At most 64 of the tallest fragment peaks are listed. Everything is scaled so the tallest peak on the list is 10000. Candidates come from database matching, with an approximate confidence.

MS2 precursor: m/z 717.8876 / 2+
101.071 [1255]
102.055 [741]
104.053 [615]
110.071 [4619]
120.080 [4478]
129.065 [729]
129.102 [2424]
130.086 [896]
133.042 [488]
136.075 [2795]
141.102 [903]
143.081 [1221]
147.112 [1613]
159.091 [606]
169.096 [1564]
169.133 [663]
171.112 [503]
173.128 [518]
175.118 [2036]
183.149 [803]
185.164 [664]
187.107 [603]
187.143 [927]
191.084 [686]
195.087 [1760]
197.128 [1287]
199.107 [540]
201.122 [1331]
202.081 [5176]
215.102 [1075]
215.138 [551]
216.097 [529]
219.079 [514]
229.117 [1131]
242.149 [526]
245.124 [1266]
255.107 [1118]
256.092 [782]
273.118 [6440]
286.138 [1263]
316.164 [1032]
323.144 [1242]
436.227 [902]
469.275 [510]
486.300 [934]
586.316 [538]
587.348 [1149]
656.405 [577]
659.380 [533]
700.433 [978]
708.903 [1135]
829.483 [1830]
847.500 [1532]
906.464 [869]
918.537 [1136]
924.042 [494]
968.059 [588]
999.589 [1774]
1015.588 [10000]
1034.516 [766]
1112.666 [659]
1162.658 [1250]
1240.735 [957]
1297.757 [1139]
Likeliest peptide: NSAFPAFLTPTLR 99%
Mods: none; Elemental formula: C67H103N17O18; Monoisotopic mass: 1433.7667 Da; Explained intensity: 53%; Source protein: Huntingtin (HTT, A0A671YLK0); Precursor neutral mass: 1433.761 Da; Order not fixed by the main ion series: N1-S2, P10-L12
Annotated peaks: 120.080 imm(F), 141.102 PA-CO internal, 169.096 PA internal, 171.112 TP-CO internal, 175.118 y1, 187.143 LT-CO internal, 197.128 LT-H2O internal, 199.107 TP internal, 202.081 b2, 215.138 LT internal, 245.124 a3, 255.107 b3-H2O, 256.092 b3-NH3, 273.118 b3, 316.164 AFP internal, 469.275 y4-NH3, 486.300 y4, 587.348 y5, 700.433 y6, 829.483 y7-H2O, 847.500 y7, 918.537 y8, 1015.588 y9, 1162.658 y10
Further peaks fit a co-eluting peptide: HGGALGLGLAALGTAR (2+), giving 195.087 b2, 323.144 b4, 436.227 b5, 659.380 y7, 999.589 y11, 1112.666 y12, 1240.735 y14, 1297.757 y15

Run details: The sample was obtained from Sparus aurata. Recorded for this sample: material: skin mucus; treatment: repeated net-handling. Enzyme: trypsin. Which instrument? Q Exactive.